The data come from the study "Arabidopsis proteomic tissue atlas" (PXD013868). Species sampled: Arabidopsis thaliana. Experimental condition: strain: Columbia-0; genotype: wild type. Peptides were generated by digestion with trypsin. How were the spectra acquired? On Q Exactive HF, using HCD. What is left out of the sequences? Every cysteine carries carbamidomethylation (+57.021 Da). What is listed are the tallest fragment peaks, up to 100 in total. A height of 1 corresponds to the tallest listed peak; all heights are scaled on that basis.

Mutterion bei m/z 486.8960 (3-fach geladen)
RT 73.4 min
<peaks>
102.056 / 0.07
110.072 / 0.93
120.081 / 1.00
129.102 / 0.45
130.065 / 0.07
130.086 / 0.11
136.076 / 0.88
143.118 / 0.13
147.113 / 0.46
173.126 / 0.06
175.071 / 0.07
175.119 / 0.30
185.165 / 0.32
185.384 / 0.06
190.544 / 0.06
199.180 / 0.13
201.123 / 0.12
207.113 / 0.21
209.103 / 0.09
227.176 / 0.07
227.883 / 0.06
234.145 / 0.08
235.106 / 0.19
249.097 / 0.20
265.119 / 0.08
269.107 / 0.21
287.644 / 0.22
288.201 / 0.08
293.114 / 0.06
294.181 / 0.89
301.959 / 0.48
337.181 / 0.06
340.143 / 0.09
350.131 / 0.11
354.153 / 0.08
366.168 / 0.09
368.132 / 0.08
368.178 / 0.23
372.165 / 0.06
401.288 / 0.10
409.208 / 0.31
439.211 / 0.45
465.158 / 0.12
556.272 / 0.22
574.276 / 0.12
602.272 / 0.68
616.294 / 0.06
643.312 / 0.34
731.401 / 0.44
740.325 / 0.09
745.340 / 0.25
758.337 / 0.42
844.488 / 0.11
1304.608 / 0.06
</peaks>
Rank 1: VMHAYVDSFDFK
Estimated confidence: confident
Modifications: none | Elemental formula: C68H95N15O19S | Mass error: +0.8 ppm | Intensity explained: 65% | Measured neutral mass: 1457.666 Da | Order not fixed by the main ion series: V1-H3
Labelled peaks: 147.113 y(1), 294.181 y(2), 409.208 y(3), 556.272 y(4), 643.312 y(5), 758.337 y(6), 368.178 b(3), 439.211 b(4), 602.272 b(5), 129.102 y(1)-H2O, 130.086 y(1)-NH3, 740.325 y(6)-H2O, 207.113 int(AY-CO), 209.103 int(HA), 235.106 int(AY), 269.107 int(MH), 340.143 int(MHA), 372.165 int(HAY), 110.072 immonium H, 120.081 immonium F, 136.076 immonium Y